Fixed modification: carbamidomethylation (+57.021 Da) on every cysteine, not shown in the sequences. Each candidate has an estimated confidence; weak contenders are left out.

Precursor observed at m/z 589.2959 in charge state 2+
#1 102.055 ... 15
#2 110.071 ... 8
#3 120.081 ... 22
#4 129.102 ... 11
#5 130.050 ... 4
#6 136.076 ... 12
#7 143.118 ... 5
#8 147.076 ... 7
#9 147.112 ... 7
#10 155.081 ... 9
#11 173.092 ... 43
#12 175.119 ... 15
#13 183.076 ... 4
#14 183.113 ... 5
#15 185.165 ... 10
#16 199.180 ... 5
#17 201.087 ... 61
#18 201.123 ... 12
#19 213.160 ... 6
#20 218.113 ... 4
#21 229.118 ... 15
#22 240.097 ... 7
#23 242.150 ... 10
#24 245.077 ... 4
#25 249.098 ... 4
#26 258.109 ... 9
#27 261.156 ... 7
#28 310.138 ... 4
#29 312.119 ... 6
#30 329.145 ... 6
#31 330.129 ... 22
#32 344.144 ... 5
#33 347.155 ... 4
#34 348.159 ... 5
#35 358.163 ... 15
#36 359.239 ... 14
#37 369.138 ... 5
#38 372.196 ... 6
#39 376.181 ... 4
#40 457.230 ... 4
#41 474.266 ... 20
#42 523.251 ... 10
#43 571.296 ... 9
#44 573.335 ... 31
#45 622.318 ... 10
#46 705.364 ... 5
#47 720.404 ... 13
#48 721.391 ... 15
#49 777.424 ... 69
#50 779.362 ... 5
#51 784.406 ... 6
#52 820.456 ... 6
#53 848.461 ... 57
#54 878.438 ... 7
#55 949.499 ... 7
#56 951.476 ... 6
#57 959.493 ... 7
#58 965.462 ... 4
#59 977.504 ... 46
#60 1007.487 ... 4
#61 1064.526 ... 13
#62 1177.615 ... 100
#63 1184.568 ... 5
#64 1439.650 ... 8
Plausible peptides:
#1 AEEAGFVDLAR (confident)
Matched intensity: 55%
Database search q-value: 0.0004
Order taken from the database: A1-E2, L9-A10
Interpreted peaks: 102.055 imm(E), 120.081 imm(F), 173.092 a2, 175.119 y1, 183.076 b2-H2O, 201.087 b2, 201.123 internal-DL-CO, 229.118 internal-DL, 240.097 internal-EAG-H2O, 258.109 internal-EAG, 312.119 b3-H2O, 330.129 b3, 359.239 y3, 474.266 y4, 573.335 y5, 720.404 y6, 777.424 y7, 848.461 y8, 959.493 y9-H2O, 977.504 y9

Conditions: The sample was prepared from Nicotiana benthamiana. Conditions of this sample: material: leaf nuclear fractions and isolated Cajal bodies; extract: fluorescence-activated sorted nuclei and particles, crosslink reversed; method: label-free, Orbitrap Exploris 480, top20 HCD; pooled peak list. Digested with trypsin. Fragment peaks have been charge-reduced to 1+ wherever their charge could be determined.